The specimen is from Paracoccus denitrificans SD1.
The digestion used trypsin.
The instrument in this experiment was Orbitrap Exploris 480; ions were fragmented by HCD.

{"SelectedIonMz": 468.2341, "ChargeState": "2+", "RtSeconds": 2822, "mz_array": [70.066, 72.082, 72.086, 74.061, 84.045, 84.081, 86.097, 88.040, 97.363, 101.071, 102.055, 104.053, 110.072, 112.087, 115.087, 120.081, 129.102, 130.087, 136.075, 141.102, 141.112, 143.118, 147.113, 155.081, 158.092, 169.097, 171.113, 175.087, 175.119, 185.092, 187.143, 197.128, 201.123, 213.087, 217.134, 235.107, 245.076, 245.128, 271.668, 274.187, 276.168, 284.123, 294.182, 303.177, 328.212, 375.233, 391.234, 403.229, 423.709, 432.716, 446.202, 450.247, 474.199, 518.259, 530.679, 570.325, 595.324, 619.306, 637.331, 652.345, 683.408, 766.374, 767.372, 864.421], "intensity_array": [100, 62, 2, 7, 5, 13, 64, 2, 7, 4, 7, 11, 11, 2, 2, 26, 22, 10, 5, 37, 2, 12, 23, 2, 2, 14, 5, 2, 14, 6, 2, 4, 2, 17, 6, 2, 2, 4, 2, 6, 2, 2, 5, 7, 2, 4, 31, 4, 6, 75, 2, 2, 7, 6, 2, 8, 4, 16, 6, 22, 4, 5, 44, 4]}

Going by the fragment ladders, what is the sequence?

Precursor: m/z 468.2341; charge: 2+; neutral mass: 934.454 Da.

The y series is read from the C-terminus and starts from water plus a proton (19.018):
y1 147.113: +128.095 = K
y2 294.182: +147.069 = F
y3 391.234: +97.052 = P
y5 595.324: +204.090 = maybe F + G; order not shown
y6 652.345: +57.021 = G
y7 767.372: +115.027 = D
y8 864.421: +97.049 = P
What is left from the last y ion to MH+: 71.04 = A

Beginning at a proton (1.007), read the b ions from the N-terminus:
b2 169.097: +168.090 = maybe A + P; order not shown
b3 284.123: +115.026 = D

These singly charged ions give only part of the sequence: APDG[204.090]PFK.

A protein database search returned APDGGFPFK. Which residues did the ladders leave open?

- GF: calculated 204.090, observed 204.090
Total: 934.455 Da calculated, 934.454 Da from the precursor.

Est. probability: 99%
Annotated peaks: 70.07 [P immonium], 84.08 [K-NH3 immonium], 88.04 [D immonium], 120.08 [F immonium], 129.10 [y1-H2O], 130.09 [y1-NH3], 141.10 [a2], 147.11 [y1], 169.10 [b2], 185.09 [int PD-CO], 213.09 [int PD], 217.13 [int FP-CO], 245.13 [int FP], 276.17 [y2-H2O], 284.12 [b3], 294.18 [y2], 391.23 [y3], 423.71 [y8-H2O++], 432.72 [y8++], 474.20 [int PDGGF], 595.32 [y5], 652.35 [y6], 767.37 [y7], 864.42 [y8]